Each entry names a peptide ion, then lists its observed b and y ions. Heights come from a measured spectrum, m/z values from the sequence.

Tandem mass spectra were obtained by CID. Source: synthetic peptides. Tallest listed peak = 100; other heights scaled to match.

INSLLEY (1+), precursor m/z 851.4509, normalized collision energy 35
311.124 : 2 = y2, 315.166 : 13 = b3, 424.208 : 5 = y3, 428.250 : 27 = b4,
537.292 : 4 = y4, 541.334 : 30 = b5, 624.324 : 11 = y5, 670.377 : 100 = b6,
738.367 : 4 = y6

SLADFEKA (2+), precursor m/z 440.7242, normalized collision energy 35
201.123 : 33 = b2, 218.150 : 3 = y2, 272.160 : 6 = b3, 340.666 : 1 = y6 2+,
347.193 : 3 = y3, 387.187 : 6 = b4, 396.200 : 8 = b7 2+, 397.208 : 3 = y7 2+,
494.261 : 7 = y4, 534.256 : 2 = b5, 609.288 : 15 = y5, 663.298 : 6 = b6,
680.325 : 100 = y6, 791.393 : 4 = b7

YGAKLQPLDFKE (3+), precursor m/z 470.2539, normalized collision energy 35
148.060 : 10 = y1, 221.092 : 7 = b2, 269.629 : 2 = y4 2+, 276.155 : 11 = y2,
292.129 : 3 = b3, 326.171 : 11 = y5 2+, 331.187 : 19 = b6 2+, 374.697 : 100 = y6 2+,
379.713 : 39 = b7 2+, 420.224 : 10 = b4, 423.224 : 48 = y3, 436.255 : 30 = b8 2+,
438.727 : 3 = y7 2+, 493.769 : 28 = b9 2+, 495.269 : 3 = y8 2+, 533.308 : 7 = b5,
538.251 : 73 = y4, 559.316 : 5 = y9 2+, 567.303 : 7 = b10 2+, 594.835 : 45 = y10 2+,
623.346 : 93 = y11 2+, 631.351 : 29 = b11 2+, 651.335 : 10 = y5, 661.367 : 55 = b6,
748.388 : 53 = y6, 871.504 : 2 = b8, 1133.599 : 2 = b10

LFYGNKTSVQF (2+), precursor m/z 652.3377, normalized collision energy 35
261.160 : 29 = b2, 294.145 : 25 = y2, 393.213 : 4 = y3, 424.223 : 10 = b3,
440.730 : 2 = y8 2+, 480.245 : 5 = y4, 481.245 : 4 = b4, 505.769 : 6 = b9 2+,
522.261 : 45 = y9 2+, 569.798 : 100 = b10 2+, 581.293 : 8 = y5, 595.287 : 16 = b5,
709.388 : 7 = y6, 723.382 : 13 = b6, 823.431 : 10 = y7, 824.430 : 13 = b7,
880.452 : 33 = y8, 911.462 : 13 = b8, 1010.531 : 66 = b9, 1043.516 : 66 = y9,
1138.589 : 9 = b10